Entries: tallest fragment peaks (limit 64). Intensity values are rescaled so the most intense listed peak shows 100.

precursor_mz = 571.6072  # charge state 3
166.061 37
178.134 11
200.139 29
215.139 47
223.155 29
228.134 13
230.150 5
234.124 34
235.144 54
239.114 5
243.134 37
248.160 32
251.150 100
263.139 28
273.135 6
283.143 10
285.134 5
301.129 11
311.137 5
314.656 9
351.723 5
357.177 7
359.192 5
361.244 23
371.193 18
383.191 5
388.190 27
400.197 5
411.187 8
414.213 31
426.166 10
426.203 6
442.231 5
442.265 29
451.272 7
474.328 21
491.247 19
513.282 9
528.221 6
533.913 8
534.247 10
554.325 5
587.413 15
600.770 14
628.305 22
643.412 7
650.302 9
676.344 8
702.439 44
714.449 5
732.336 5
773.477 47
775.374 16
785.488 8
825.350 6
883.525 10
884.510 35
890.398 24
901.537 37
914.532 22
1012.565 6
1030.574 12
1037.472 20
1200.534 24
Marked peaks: b2 251.15, y2 248.16, b3 414.21, a2 223.16, y6²⁺ 388.19, y7 890.40, y9 1200.53, y5 628.31, y8 1037.47, y4 491.25, y6 775.37, y9²⁺ 600.77, int(YFD) 426.17, y12³⁺ 13C 534.25, y5²⁺ 314.66, b4 513.28, y10²⁺ 650.30, b5 676.34, y12³⁺ 533.91, int(YVY) 426.20, int(FHNE) 528.22, y2-H2O 230.15, int(HYV) 400.20, y3-H2O 359.19
Candidate: LHYVYFDFHNETK
Assignment confidence: confident
Monoisotopic mass: 1711.7995 Da
Precursor error: +0.2 ppm
Neutral mass: 1711.800 Da
Residues whose order the peaks leave open: N10-E11, T12-K13

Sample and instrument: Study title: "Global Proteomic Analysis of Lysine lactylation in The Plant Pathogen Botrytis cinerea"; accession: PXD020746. Mycelia grown in YEPD, lysed in urea buffer, TCA/acetone precipitated, trypsin digested, high-pH reverse-phase fractionated, anti-lactyllysine immunoaffinity enriched; nanoLC C18 reversed-phase, Q Exactive Orbitrap data-dependent MS/MS. Conditions of this sample: organism: Botrytis cinerea; strain: B05.10; material: mycelium; genotype: wild type; medium: YEPD; extract: anti-lactyllysine enriched tryptic peptides. Digestion of the proteins employed trypsin. Fragmentation was carried out by HCD, with Q Exactive HF as the instrument.